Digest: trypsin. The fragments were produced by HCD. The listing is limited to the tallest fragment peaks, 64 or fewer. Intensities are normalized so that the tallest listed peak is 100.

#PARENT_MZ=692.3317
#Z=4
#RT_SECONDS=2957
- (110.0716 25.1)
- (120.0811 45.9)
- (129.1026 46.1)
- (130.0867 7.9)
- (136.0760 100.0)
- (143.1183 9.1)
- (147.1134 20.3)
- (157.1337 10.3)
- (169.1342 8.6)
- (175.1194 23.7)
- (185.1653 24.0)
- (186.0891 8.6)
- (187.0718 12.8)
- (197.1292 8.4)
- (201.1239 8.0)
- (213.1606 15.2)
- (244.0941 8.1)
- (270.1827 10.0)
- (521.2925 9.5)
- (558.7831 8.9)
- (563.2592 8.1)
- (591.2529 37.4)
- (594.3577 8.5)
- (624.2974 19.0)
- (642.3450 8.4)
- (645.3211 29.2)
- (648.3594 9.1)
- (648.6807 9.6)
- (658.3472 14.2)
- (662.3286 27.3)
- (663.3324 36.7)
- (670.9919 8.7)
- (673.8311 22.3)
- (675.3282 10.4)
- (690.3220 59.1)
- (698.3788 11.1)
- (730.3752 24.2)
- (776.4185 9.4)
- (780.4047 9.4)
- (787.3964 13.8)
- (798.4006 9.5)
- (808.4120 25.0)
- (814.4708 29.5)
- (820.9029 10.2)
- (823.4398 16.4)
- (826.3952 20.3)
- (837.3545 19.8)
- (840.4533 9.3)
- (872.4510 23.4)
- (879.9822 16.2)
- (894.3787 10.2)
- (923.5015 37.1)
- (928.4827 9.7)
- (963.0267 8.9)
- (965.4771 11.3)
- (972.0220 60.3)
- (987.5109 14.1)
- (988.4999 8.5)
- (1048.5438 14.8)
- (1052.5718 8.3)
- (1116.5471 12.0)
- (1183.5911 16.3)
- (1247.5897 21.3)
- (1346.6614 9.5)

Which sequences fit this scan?
1) DRDGFVM[+15.9949]GEGAGVLVMESLEHAM[+15.9949]KR 99%

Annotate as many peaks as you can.
imm(H) (110.0716) | imm(F) (120.0811) | y1 (175.1194) | int GAG (186.0891) | int GEG (244.0941) | int GVL (270.1827) | y4 (521.2925) | y9^2 (558.7831) | a5 (563.2592) | b5 (591.2529) | y10^2 (624.2974) | y5 (658.3472) | a6 (662.3286) | y11^2 (673.8311) | b6 (690.3220) | y12-64^2 (698.3788) | y12^2 (730.3752) | y14-64^2 (776.4185) | y6 (787.3964) | y14^2 (808.4120) | b7 (837.3545) | y16-64^2 (840.4533) | y16^2 (872.4510) | b8 (894.3787) | y8-64 (923.5015) | y18^2 (965.4771) | y8 (987.5109) | y9 (1116.5471) | y10-64 (1183.5911) | y10 (1247.5897) | y11 (1346.6614)

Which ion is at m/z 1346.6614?
m/z 1346.6614, ion y11, the last 11 residues (VMESLEHAMKR), charge 1+.